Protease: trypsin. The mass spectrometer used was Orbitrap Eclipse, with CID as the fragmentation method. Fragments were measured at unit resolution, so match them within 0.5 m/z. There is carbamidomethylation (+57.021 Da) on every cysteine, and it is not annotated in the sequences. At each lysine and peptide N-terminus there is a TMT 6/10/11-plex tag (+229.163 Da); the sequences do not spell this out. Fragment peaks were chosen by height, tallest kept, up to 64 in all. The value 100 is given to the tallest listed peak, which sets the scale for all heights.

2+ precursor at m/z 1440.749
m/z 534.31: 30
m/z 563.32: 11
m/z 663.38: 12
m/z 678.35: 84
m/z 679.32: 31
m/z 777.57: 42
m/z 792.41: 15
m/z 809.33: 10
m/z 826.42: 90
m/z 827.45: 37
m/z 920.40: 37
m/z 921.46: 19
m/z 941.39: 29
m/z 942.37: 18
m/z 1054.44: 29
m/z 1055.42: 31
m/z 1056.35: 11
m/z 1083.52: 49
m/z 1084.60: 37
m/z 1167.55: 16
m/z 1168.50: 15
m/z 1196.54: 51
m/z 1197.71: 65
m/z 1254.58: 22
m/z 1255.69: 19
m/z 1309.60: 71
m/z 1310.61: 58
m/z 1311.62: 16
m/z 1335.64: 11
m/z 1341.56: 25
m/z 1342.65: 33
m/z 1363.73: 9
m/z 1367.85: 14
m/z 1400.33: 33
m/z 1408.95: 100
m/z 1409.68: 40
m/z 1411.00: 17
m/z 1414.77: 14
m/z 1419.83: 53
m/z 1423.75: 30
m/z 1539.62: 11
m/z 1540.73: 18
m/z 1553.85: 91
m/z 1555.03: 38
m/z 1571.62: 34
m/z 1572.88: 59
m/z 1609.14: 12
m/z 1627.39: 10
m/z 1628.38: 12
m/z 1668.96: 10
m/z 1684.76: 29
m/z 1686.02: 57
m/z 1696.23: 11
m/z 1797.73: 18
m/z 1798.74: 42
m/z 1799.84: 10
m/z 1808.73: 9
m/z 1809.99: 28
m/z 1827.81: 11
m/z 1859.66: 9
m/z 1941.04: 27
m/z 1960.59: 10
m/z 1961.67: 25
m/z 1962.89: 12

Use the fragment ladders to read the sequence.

Since the precursor at m/z 1440.749 has charge 2+, its neutral mass is 2879.483 Da.

y fragments, read from the C-terminus, starting with one water and one proton (19.018):
y(n) 534.31: +515.29 = residues not identified by this step
y(n) 663.38: +129.07 = E
y(n) 826.42: +163.04 = Y
y(n) 941.39: +114.97 = D
y(n) 1054.44: +113.05 = L/I
y(n) 1167.55: +113.11 = L/I
y(n) 1254.58: +87.03 = S
y(n) 1341.56: +86.98 = S
y(n) 1571.62: +230.06 = maybe D + D, or E + T, or M + V; order not shown
y(n) 1684.76: +113.14 = L/I
Gap from the last y ion to MH+: 1195.73 = residues not identified by this step

The b ladder begins at 1.007 (a proton) and is read from the N-terminus:
b(n) 563.32: +562.31 = maybe F + W, or M(+15.99) + W, after taking off the terminal +229.16; order not shown
b(n) 678.35: +115.03 = D
b(n) 792.41: +114.06 = N
b(n) 920.40: +127.99 = Q
b(n) 1083.52: +163.12 = Y
b(n) 1196.54: +113.02 = L/I
b(n) 1309.60: +113.06 = L/I
b(n) 1539.62: +230.02 = maybe D + D, or E + T, or M + V; order not shown

That gives (562.31 Da)DNQYLL(230.02 Da)SSLLDYE(515.29 Da); these steps do not settle the rest. I and L are not distinguished.

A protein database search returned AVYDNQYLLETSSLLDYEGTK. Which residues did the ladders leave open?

The gap of 562.31 is [+229.1629]-AVY, calculated 562.332.
The gap of 230.02 is ET, calculated 230.090.
The gap of 515.29 is GTK[+229.1629], calculated 515.327.
Total: 2879.485 Da calculated, 2879.483 Da from the precursor.

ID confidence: 99%
What each peak is: 534.31 (y3) | 663.38 (y4) | 826.42 (y5) | 941.39 (y6) | 1054.44 (y7) | 1167.55 (y8) | 1254.58 (y9) | 1341.56 (y10) | 1571.62 (y12) | 1684.76 (y13) | 563.32 (b3) | 678.35 (b4) | 792.41 (b5) | 920.40 (b6) | 1083.52 (b7) | 1196.54 (b8) | 1309.60 (b9) | 1539.62 (b11) | 809.33 (y5-NH3) | 679.32 (b4 13C) | 827.45 (y5 13C) | 921.46 (b6 13C) | 942.37 (y6 13C) | 1084.60 (b7 13C) | 1255.69 (y9 13C) | 1310.61 (b9 13C)